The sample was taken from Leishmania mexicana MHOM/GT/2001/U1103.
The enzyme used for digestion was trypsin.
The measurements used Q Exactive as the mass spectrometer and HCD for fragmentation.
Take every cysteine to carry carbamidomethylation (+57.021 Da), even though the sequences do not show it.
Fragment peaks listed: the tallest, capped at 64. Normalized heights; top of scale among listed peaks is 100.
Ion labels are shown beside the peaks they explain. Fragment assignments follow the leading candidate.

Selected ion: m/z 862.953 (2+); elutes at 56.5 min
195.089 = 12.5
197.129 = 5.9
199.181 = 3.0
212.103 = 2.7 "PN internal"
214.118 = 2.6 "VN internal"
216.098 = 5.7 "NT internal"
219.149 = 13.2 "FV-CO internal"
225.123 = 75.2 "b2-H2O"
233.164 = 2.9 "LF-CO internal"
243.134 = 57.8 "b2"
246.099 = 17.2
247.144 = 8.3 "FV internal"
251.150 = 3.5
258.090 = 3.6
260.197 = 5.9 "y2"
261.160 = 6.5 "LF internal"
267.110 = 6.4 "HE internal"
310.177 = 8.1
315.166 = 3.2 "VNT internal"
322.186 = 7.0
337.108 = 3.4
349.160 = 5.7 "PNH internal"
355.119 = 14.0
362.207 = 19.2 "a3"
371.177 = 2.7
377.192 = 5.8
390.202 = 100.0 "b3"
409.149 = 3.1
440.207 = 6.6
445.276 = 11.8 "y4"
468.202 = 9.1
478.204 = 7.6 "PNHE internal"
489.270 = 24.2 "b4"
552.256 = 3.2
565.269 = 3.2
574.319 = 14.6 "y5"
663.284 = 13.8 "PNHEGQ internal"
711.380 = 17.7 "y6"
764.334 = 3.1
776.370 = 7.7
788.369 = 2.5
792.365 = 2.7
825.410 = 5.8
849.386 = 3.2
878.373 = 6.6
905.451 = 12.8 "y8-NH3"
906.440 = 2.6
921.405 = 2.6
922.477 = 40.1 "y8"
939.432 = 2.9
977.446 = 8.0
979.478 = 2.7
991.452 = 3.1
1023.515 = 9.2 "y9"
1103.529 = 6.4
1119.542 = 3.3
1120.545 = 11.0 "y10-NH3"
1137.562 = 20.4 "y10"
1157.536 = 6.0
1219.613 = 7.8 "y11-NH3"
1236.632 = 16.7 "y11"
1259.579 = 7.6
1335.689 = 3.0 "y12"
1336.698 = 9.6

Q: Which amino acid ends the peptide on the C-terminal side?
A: Lysine [K].

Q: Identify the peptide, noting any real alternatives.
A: (+42.01)-SLFVVNTPNHEGQLK
Posterior probability: 99%

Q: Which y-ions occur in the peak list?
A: y2, y4, y5, y6, y8, y9, y10, y11 and y12.

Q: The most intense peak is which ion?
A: The ion b3 accounts for m/z 390.202: the first 3 residues (SLF), charge 1+.

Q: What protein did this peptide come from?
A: Intraflagellar transport protein 140 (LMXM_31_0310, E9B2F2), residues 2 to 16.